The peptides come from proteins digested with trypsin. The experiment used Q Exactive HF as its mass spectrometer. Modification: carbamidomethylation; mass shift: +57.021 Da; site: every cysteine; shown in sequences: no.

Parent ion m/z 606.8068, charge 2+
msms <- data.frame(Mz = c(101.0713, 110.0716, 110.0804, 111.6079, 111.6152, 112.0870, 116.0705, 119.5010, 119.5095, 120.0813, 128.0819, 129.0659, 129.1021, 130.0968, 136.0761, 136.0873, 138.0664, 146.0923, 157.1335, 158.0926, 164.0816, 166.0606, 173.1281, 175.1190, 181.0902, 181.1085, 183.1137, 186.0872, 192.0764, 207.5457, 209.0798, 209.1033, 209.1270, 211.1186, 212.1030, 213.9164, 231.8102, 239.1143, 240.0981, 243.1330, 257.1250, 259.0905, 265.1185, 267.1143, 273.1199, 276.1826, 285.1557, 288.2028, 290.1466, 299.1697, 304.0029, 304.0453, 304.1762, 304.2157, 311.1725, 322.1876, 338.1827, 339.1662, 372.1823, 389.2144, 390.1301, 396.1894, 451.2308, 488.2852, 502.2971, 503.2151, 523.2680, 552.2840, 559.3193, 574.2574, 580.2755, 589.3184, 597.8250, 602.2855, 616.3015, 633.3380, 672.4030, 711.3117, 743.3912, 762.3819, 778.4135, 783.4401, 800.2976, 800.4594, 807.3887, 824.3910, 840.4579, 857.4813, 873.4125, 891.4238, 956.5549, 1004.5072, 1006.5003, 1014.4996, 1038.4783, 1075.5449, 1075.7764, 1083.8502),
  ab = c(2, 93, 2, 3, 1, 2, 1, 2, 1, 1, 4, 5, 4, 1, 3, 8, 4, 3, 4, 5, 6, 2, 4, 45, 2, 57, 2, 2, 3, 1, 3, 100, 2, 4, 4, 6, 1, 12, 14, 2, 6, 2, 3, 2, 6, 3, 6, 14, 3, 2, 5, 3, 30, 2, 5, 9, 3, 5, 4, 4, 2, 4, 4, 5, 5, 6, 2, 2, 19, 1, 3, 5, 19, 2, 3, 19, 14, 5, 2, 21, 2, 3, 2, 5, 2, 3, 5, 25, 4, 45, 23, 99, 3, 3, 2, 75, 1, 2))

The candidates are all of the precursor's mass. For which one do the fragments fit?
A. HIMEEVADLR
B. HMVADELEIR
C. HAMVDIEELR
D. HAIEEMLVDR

D
Compare the matched b and y ions: 4 for A, 4 for B, 6 for C and 15 for D.

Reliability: 0.99
Fragment matches:
| m/z | ion |
|---|---|
| 209.10 | b2+ |
| 1004.51 | y8+ |
| 110.07 | imm H |
| 1075.54 | y9+ |
| 181.11 | a2+ |
| 175.12 | y1+ |
| 891.42 | y7+ |
| 304.18 | b3-H2O+ |
| 762.38 | y6+ |
| 633.34 | y5+ |
| 322.19 | b3+ |
| 503.22 | internal IEEM |
| 273.12 | y2-NH3+ |
| 502.30 | y4+ |
| 158.09 | y1-NH3+ |
| 711.31 | b6+ |
| 873.41 | y7-H2O+ |
| 389.21 | y3+ |
| 451.23 | b4+ |
| 580.28 | b5+ |
| 290.15 | y2+ |
| 824.39 | b7+ |
| 259.09 | internal EE |
| 390.13 | internal EEM |
| 112.09 | imm R-NH3 |
| 243.13 | internal IE |
Looks chimeric with: QQVGQIAAEIR (2+), giving b2+ 257.13, y2+ 288.20, y4+ 488.29, y5+ 559.32, y6+ 672.40, y7+ 800.46, y8+ 857.48, y9+ 956.55